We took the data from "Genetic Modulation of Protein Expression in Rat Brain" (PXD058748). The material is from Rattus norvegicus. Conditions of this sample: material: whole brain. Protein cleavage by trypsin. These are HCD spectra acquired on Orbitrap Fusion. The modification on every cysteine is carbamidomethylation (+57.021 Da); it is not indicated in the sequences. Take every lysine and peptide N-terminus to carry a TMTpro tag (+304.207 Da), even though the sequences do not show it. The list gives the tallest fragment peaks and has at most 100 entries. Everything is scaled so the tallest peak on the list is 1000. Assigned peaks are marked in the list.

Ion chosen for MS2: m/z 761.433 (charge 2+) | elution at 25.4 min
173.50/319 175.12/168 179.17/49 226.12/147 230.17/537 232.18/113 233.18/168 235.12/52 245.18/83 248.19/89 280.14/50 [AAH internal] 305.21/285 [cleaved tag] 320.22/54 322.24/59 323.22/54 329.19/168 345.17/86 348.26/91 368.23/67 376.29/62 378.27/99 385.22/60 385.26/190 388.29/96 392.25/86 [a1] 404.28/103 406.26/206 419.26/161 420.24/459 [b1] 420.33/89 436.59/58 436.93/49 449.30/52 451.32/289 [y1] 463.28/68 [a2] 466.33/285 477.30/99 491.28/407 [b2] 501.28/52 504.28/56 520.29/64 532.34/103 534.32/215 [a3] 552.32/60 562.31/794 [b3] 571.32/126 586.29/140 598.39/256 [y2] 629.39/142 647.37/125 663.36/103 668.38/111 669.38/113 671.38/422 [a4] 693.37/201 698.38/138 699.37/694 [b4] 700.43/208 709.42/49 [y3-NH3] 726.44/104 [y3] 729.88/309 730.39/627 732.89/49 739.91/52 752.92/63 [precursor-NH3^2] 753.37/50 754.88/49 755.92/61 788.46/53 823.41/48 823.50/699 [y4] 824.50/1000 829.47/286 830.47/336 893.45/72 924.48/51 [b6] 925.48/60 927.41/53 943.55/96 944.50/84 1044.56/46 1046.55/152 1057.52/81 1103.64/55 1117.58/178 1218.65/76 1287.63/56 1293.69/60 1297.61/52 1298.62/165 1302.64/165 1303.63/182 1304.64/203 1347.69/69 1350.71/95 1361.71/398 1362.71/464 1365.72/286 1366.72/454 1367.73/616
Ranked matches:
  DAAHPQFK 0.99
Matched intensity: 28%
Cleavages seen: 7 of 7
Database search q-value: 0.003
Precursor neutral mass: 1520.851 Da
Order not shown by the fragments: none